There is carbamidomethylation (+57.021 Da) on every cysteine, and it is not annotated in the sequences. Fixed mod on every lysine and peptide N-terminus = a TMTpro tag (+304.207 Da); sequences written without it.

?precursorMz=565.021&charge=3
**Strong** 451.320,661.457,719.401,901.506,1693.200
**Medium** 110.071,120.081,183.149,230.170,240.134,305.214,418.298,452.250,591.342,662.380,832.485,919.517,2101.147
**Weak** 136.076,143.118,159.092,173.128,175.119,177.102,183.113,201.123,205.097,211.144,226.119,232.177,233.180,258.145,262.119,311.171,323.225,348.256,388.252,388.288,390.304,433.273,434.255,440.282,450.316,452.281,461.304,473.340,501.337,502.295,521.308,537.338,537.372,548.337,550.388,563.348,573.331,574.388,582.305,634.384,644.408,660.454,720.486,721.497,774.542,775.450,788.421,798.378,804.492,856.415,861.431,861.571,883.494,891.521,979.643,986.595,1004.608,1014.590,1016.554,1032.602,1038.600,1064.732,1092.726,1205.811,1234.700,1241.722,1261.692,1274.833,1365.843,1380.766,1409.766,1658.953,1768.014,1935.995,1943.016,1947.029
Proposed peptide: QSAAGLSLPLK
Estimated probability: 99%
Other candidates: nothing close
Mods: only the fixed ones; Molecular formula: C64[13C]14H135N15[15N]4O21; Explained intensity: 56%; Bond coverage: 8 of 10; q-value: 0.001; Order not shown by the fragments: S2-A3, P9-L10
What each peak is: y1 = 451.32 | y3 = 661.46 | y4 = 774.54 | y5 = 861.57 | b1 = 433.27 | b3 = 591.34 | b4 = 662.38 | b5 = 719.40 | b6 = 832.49 | b7 = 919.52 | b8 = 1032.60 | b2-H2O = 502.30 | b3-H2O = 573.33 | b7-H2O = 901.51 | b8-H2O = 1014.59 | a3 = 563.35 | a4 = 634.38 | a6 = 804.49 | a7 = 891.52 | a8 = 1004.61 | internal LS-CO = 173.13 | internal LS-H2O = 183.11 | internal LP-CO = 183.15 | internal LS = 201.12 | internal LP = 211.14 | internal GLS-H2O = 240.13 | internal GLS = 258.15 | intact tag = 305.21

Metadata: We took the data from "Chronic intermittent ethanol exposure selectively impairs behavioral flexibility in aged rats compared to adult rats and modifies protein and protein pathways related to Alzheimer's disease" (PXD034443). Organism: Rattus norvegicus. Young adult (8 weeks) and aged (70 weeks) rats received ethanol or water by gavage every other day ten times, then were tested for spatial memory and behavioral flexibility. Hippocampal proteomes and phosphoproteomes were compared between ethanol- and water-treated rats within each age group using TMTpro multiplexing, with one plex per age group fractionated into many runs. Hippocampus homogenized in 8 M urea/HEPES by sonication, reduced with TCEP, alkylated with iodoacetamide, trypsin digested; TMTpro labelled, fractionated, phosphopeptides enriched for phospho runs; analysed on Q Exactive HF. Digestion was done with trypsin. Mass spectrometer used: Q Exactive HF.